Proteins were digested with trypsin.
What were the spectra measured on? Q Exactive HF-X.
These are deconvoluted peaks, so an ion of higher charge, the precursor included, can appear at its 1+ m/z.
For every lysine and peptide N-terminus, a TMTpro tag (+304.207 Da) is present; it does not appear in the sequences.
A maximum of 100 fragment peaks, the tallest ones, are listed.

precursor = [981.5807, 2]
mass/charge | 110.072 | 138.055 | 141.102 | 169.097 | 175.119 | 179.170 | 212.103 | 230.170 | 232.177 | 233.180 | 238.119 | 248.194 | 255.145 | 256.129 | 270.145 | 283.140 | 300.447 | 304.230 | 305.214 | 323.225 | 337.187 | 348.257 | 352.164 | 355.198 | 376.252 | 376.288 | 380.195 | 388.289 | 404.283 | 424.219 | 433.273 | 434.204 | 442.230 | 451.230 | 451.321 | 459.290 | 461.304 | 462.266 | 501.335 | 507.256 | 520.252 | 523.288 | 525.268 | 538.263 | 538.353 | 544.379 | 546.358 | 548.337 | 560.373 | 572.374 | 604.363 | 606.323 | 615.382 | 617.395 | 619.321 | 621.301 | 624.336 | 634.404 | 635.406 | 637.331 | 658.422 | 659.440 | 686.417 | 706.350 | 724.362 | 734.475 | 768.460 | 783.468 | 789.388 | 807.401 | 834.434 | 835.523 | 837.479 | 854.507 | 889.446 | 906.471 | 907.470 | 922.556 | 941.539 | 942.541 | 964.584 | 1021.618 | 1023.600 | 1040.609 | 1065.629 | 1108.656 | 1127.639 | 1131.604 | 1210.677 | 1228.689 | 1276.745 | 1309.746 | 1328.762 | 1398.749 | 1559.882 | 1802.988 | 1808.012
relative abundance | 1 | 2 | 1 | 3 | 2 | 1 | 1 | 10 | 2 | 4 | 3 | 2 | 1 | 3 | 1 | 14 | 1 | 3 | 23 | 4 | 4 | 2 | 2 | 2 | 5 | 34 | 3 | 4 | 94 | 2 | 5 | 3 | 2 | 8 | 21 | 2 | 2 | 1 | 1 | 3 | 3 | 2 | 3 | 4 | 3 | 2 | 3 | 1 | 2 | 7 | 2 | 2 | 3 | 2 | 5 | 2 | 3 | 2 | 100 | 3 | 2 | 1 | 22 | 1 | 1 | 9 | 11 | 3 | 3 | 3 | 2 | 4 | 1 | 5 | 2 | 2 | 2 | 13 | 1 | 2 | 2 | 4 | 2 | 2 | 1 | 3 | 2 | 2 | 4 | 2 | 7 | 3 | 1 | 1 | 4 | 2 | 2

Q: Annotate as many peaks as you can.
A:
| m/z | ion |
|---|---|
| 635.41 | y3 |
| 404.28 | b1 |
| 376.29 | a1 |
| 305.21 | whole tag |
| 686.42 | b4 |
| 451.32 | y1 |
| 283.14 | int PAN |
| 922.56 | y6 |
| 734.48 | y4 |
| 451.23 | int PANPA |
| 572.37 | b3 |
| 1276.75 | y10 |
| 854.51 | b6 |
| 835.52 | y5 |
| 538.26 | int PANPAS |
| 1210.68 | b10-H2O |
| 1021.62 | y7 |
| 169.10 | int PA |
| 1108.66 | y8 |
| 238.12 | int PAS-H2O |
| 538.35 | y2 |
| 1309.75 | b11-H2O |
| 783.47 | b5 |
| 256.13 | int PAS |
| 380.20 | int PANP |
| 355.20 | int PASV |
| 617.40 | y3-H2O |
| 1040.61 | b8 |
| 1228.69 | b10 |
| 1127.64 | b9 |
| 658.42 | a4 |
| 544.38 | a3 |
| 442.23 | int PASVS |
| 941.54 | b7 |
| 501.34 | b2 |
| 141.10 | int PA-CO |
| 212.10 | int NP |
| 837.48 | b6-NH3 |

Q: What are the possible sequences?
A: VPANPASVSTVPSK (secure)

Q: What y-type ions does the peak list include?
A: y1, y2, y3, y4, y5, y6, y7, y8 and y10.

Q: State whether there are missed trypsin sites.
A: None were missed.